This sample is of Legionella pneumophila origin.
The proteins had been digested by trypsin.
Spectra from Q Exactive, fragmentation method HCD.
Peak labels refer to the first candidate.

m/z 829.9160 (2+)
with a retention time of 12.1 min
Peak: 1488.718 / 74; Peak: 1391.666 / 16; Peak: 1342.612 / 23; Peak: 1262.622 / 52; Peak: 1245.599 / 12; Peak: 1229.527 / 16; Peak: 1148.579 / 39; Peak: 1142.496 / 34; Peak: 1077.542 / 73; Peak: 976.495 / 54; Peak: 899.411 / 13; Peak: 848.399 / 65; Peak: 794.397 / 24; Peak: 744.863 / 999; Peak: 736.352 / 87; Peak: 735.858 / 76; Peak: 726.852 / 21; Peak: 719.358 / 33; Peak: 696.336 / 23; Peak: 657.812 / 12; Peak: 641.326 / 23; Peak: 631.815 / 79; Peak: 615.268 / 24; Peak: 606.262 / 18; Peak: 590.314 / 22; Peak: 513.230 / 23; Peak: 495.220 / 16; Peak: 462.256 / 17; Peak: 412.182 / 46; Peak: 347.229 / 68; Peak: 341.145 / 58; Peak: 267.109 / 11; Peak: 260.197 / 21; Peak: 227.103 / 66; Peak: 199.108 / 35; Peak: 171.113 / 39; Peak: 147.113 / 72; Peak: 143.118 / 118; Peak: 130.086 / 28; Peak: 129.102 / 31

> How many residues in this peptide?
15 residues in total.

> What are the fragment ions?
* 147.113 = y1 +K
* 260.197 = y2 +I
* 347.229 = y3 +S
* 462.256 = y4 +D
* 590.314 = y5 +Q
* 719.358 = y6 +E
* 848.399 = y7 +E
* 976.495 = y8 +K
* 1077.542 = y9 +T
* 1148.579 = y10 +A
* 1262.622 = y11 +N
* 631.815 = y11(2+)
* 1391.666 = y12 +E
* 696.336 = y12(2+)
* 1488.718 = y13 +P
* 744.863 = y13(2+)
* 794.397 = y14(2+) +V
* 171.113 = b2 +AV
* 129.102 = y1-18
* 130.086 = y1-17
* 1245.599 = y11-17
* 735.858 = y13-18(2+)
* 736.352 = y13-17(2+)
* 143.118 = a2
* 199.108 = internal PE-28
* 227.103 = internal PE
* 341.145 = internal PEN
* 412.182 = internal PENA
* 513.230 = internal PENAT
* 641.326 = internal PENATK

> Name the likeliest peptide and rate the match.
1. AVPENATKEEQDSIK (prob. 0.99)

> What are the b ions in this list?
b2.